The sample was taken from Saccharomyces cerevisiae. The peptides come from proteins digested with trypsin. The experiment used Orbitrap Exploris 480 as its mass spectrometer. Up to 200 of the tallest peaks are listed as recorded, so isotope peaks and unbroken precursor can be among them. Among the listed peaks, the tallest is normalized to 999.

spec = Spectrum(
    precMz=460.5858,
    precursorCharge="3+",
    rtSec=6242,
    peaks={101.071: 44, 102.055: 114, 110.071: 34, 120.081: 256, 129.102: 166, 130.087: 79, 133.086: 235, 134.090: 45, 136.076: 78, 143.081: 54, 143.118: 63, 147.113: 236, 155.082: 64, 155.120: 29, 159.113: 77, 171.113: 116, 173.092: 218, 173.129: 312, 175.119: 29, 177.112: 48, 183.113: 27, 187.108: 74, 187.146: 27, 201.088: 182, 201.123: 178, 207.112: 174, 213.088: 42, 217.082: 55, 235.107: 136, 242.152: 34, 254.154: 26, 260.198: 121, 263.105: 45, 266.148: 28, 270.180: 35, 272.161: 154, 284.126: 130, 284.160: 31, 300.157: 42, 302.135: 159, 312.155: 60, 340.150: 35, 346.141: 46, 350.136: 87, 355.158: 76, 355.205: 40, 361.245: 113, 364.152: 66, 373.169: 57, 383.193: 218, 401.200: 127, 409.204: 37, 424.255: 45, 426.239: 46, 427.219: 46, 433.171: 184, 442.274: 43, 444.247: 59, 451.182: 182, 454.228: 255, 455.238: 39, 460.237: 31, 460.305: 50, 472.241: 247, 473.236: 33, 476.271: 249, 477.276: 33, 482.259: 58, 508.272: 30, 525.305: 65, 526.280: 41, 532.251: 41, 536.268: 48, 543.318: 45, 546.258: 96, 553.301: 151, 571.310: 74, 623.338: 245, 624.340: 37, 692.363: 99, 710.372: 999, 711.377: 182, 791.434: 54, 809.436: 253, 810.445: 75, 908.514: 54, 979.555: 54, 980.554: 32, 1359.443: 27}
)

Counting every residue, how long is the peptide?
13 residues in total.

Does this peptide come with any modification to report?
Negative.

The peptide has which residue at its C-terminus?
Residue: lysine (K).

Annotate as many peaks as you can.
147.113 is y1; 260.198 is y2; 361.245 is y3; 476.271 is y4; 623.338 is y5; 710.372 is y6; 809.436 is y7; 908.514 is y8; 979.555 is y9; 201.088 is b2; 302.135 is b3; 401.200 is b4; 472.241 is b5; 571.310 is b6; 129.102 is y1-18; 130.087 is y1-17; 692.363 is y6-18; 791.434 is y7-18; 284.126 is b3-18; 383.193 is b4-18; 454.228 is b5-18; 553.301 is b6-18; 173.092 is a2; 444.247 is a5; 543.318 is a6; 143.118 is int(VA-28); 159.113 is int(VS-28); 171.113 is int(VA); 173.129 is int(TV-28); 183.113 is int(TV-18); 187.108 is int(VS); 201.123 is int(TV); 207.112 is int(SF-28); 217.082 is int(DT); 235.107 is int(SF); 263.105 is int(FD); 270.180 is int(VAV); 272.161 is int(TVA); 346.141 is int(FDT-18); 350.136 is int(SFD); 364.152 is int(FDT); 451.182 is int(SFDT); 102.055 is Imm-E; 120.081 is Imm-F; 477.276 is y4 13C; 624.340 is y5 13C; 711.377 is y6 13C; 810.445 is y7 13C; 980.554 is y9 13C

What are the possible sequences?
{"AETVAVVSFDTIK": 0.99}

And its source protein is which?
D-lactate dehydrogenase [cytochrome] 1, mitochondrial (DLD1, P32891), residues 330 to 342.

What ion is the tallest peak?
The ion y6 gives the peak at m/z 710.372; it corresponds to the last 6 residues (SFDTIK), charge 1+.